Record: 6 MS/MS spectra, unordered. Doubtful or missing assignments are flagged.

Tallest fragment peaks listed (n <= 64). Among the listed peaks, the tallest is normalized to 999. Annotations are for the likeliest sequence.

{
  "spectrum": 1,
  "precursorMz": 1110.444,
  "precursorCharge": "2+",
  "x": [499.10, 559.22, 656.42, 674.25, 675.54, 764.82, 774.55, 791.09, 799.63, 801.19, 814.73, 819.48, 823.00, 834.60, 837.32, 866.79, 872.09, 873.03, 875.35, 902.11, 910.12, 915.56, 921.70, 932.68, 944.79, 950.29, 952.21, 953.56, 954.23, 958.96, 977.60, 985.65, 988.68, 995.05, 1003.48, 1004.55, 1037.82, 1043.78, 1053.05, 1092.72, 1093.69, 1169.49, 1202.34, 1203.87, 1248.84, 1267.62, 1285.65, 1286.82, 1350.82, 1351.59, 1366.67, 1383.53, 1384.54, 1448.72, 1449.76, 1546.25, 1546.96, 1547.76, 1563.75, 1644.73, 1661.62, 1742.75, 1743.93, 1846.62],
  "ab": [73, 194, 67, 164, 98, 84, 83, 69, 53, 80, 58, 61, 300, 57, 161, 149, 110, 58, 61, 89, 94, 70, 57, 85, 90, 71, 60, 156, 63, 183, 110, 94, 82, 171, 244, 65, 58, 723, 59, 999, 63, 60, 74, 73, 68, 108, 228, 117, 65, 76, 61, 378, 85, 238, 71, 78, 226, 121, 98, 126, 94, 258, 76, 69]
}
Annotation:
m/z 559.22: y5
m/z 674.25: b7 or y6
m/z 764.82: y12-H2O++
m/z 774.55: y13-H3PO4++
m/z 819.48: b8-H2O
m/z 823.00: y14-H3PO4++
m/z 837.32: b8
m/z 872.09: y14++
m/z 910.12: y16-H3PO4++
m/z 915.56: y15++
m/z 953.56: y17-H3PO4++
m/z 954.23: y8
m/z 958.96: y16++
m/z 1003.48: y9-H3PO4
m/z 1004.55: y9-H3PO4 13C
m/z 1202.34: y10
m/z 1285.65: y11-H3PO4
m/z 1286.82: y11-H3PO4 13C
m/z 1366.67: y11-NH3
m/z 1383.53: y11
m/z 1384.54: y11 13C
m/z 1448.72: y12-H3PO4 or b13-H3PO4
m/z 1563.75: b14-H3PO4
m/z 1644.73: y14-H3PO4
m/z 1661.62: b14
m/z 1742.75: y14
m/z 1743.93: y14 13C
m/z 1846.62: b16
Proposed peptide: SESSSPVYT(+79.97)TM(+15.99)S(+79.97)LDGQNLK, likely or SESSSPVYTT(+79.97)M(+15.99)S(+79.97)LDGQNLK, long shot or SESSSPVYT(+79.97)T(+79.97)M(+15.99)SLDGQNLK, long shot
The doubt is over which residue is modified.

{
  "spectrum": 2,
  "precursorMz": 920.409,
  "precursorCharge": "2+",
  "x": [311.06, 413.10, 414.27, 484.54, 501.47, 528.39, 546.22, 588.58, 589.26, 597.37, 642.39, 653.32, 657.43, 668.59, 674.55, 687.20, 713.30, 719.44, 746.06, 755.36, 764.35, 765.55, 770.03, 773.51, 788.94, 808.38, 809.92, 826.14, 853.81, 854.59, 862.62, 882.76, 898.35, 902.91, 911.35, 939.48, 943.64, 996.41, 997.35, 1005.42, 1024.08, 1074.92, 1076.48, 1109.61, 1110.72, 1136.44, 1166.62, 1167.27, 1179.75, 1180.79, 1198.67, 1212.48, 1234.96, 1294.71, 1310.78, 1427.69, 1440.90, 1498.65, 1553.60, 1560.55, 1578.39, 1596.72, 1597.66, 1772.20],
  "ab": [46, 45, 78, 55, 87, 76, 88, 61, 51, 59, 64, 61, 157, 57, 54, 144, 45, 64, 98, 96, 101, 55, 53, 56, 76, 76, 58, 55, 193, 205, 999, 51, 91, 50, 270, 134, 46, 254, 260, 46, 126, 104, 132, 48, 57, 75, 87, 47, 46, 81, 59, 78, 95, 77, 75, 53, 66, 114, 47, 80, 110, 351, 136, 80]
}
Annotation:
m/z 413.10: b5-H2O
m/z 501.47: y5
m/z 528.39: b6-H2O
m/z 546.22: b6
m/z 588.58: y6
m/z 657.43: y7-H3PO4
m/z 713.30: b9-H2O
m/z 755.36: y7
m/z 911.35: prec-H2O++
m/z 939.48: y9
m/z 996.41: y10
m/z 1109.61: y11
m/z 1166.62: y12
m/z 1294.71: y14
m/z 1498.65: b18-H3PO4
m/z 1553.60: y17
m/z 1596.72: b18
m/z 1597.66: b18 13C
Proposed peptide: ASQSGDGAGLGPSS(+79.97)SSGLPK, toss-up or ASQSGDGAGLGPSSS(+79.97)SGLPK, long shot or ASQSGDGAGLGPS(+79.97)SSSGLPK, long shot or ASQSGDGAGLGPSSSS(+79.97)GLPK, long shot
The doubt is over which residue is modified.

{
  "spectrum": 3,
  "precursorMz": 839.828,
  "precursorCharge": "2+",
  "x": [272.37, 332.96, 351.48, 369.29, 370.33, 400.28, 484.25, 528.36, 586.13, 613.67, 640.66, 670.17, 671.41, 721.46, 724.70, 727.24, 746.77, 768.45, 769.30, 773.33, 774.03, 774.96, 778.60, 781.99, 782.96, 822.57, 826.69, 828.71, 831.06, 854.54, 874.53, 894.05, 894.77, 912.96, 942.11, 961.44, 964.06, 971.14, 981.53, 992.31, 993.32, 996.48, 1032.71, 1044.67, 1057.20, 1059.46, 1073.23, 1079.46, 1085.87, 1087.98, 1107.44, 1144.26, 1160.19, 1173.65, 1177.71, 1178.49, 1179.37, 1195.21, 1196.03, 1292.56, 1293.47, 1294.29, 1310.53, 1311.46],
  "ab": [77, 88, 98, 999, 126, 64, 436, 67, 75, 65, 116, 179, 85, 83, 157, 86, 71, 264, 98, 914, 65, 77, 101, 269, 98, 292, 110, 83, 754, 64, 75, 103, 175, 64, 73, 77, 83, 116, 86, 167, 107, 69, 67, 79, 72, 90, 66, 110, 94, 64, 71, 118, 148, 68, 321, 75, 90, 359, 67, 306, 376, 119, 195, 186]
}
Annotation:
m/z 272.37: y2
m/z 369.29: y3
m/z 370.33: y3 13C
m/z 400.28: y7-H2O++
m/z 484.25: y4
m/z 670.17: y6
m/z 727.24: y13++ or y14-H3PO4++
m/z 831.06: prec-H2O++
m/z 874.53: y8
m/z 961.44: y9
m/z 992.31: b9-NH3
m/z 993.32: b9-NH3 13C
m/z 1195.21: b11
m/z 1196.03: b11 13C
m/z 1292.56: b12-H2O
m/z 1293.47: b12-NH3
m/z 1294.29: b12-NH3 13C
m/z 1310.53: b12
m/z 1311.46: b12 13C
Proposed peptide: QPS(+79.97)ASS(+79.97)SGFSVDPPR, long shot or QPSAS(+79.97)S(+79.97)SGFSVDPPR, long shot or QPS(+79.97)AS(+79.97)SSGFSVDPPR, long shot or QPSAS(+79.97)SS(+79.97)GFSVDPPR, long shot
The doubt is over which residue is modified.

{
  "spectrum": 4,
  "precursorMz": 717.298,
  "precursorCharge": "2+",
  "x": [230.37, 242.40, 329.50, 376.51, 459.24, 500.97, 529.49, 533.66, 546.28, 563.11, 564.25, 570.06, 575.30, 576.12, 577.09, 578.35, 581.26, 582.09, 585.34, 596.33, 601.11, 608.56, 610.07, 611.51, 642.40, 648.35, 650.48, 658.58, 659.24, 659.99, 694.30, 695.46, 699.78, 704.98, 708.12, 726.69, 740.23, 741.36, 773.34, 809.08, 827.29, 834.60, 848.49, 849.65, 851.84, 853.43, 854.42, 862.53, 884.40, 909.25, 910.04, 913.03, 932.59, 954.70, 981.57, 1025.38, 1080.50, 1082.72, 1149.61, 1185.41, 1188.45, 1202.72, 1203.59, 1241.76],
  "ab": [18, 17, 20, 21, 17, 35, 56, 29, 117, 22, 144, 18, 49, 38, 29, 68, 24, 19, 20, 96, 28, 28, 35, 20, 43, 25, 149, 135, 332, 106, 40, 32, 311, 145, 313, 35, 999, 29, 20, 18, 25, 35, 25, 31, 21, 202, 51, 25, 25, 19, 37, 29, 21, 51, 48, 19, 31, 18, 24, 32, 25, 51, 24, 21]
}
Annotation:
m/z 564.25: b5-NH3
m/z 581.26: b5
m/z 596.33: b6-H3PO4
m/z 642.40: y6-H3PO4
m/z 694.30: b6
m/z 708.12: prec-H2O++
m/z 740.23: y6
m/z 741.36: y6 13C
m/z 773.34: b7-H2O
m/z 853.43: y7
m/z 854.42: y7 13C
m/z 1185.41: b10-NH3
Proposed peptide: QLS(+79.97)ATLPM(+15.99)S(+79.97)PGR, very likely
Theoretical neutral mass: 1432.5823 Da

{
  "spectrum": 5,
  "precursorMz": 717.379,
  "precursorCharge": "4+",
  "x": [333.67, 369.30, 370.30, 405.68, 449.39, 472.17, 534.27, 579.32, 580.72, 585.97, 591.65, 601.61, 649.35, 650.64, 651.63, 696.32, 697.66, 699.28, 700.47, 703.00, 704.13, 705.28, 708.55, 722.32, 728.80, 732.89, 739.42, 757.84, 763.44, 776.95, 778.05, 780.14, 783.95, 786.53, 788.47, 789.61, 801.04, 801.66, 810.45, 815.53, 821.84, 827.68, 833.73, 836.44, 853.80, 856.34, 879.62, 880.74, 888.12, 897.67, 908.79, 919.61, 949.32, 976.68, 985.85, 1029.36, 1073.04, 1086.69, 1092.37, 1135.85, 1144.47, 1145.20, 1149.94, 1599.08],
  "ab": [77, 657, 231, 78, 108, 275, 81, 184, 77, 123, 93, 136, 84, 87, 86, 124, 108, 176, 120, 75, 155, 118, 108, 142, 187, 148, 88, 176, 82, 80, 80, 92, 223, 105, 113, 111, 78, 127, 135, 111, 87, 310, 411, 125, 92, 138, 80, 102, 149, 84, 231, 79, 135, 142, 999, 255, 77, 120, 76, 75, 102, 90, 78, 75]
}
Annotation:
m/z 333.67: y6++
m/z 369.30: y3
m/z 370.30: y3 13C
m/z 405.68: b9++
m/z 449.39: b10++
m/z 472.17: b5
m/z 579.32: y5
m/z 649.35: y6-NH3
m/z 739.42: b8
m/z 786.53: b18-H3PO4++
m/z 810.45: b9
m/z 880.74: b20-H3PO4++ or y8
m/z 888.12: y18-H3PO4++
m/z 897.67: b10
m/z 908.79: y17++
m/z 976.68: y19-H2O++ or b11-H2O
m/z 985.85: y19++
m/z 1029.36: y20++
m/z 1144.47: b24++ or b25-H3PO4++
m/z 1149.94: y23++
m/z 1599.08: b17
Proposed peptide: TTAVVPVAASPGPGLVT(+79.97)ATSETLSPLPPR, toss-up or TTAVVPVAAS(+79.97)PGPGLVTATSETLSPLPPR, long shot or TTAVVPVAASPGPGLVTATS(+79.97)ETLSPLPPR, long shot or TTAVVPVAASPGPGLVTAT(+79.97)SETLSPLPPR, long shot
The doubt is over which residue is modified.

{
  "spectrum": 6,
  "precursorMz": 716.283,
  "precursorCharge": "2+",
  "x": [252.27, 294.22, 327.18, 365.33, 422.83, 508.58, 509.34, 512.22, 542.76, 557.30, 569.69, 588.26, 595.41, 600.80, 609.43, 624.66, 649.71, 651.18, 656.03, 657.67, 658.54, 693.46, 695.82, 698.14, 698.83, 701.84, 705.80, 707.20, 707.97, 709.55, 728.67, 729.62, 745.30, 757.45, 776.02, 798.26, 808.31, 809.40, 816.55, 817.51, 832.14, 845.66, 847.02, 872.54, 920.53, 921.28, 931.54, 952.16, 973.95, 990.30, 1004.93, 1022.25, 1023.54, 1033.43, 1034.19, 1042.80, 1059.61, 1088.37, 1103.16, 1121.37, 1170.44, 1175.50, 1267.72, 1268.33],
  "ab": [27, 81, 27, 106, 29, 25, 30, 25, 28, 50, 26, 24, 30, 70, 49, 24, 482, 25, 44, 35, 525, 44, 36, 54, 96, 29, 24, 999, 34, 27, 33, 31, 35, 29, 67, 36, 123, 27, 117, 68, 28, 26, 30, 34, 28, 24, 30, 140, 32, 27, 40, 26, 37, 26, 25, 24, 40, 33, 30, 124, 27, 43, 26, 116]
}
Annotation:
m/z 294.22: y2
m/z 327.18: b3-NH3
m/z 365.33: y3
m/z 512.22: y4
m/z 595.41: y5-H3PO4
m/z 693.46: y5
m/z 707.20: prec-H2O++
m/z 808.31: y6
m/z 809.40: y6 13C
m/z 920.53: b7
m/z 1088.37: y8
m/z 1121.37: b9-NH3
m/z 1175.50: y9
m/z 1268.33: b10-NH3
Proposed peptide: QQSS(+79.97)IDT(+79.97)FAFK, very likely
Theoretical neutral mass: 1430.5520 Da

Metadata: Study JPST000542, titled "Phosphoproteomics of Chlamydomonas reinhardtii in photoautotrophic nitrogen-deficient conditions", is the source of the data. The study asks which phosphorylation events depend on the kinase TAR1 in Chlamydomonas reinhardtii under photoautotrophic nitrogen-deficient conditions with air containing 5% CO2. Wild type, the tar1-1 mutant and a third line (C1, probably a complemented line) were sampled at 0, 0.5 and 6 h, with four replicates each, for phosphoproteomics. Peptides were produced with trypsin as the protease. Recorded on LTQ Orbitrap. Low-resolution MS/MS; allow 0.5 m/z on fragment masses.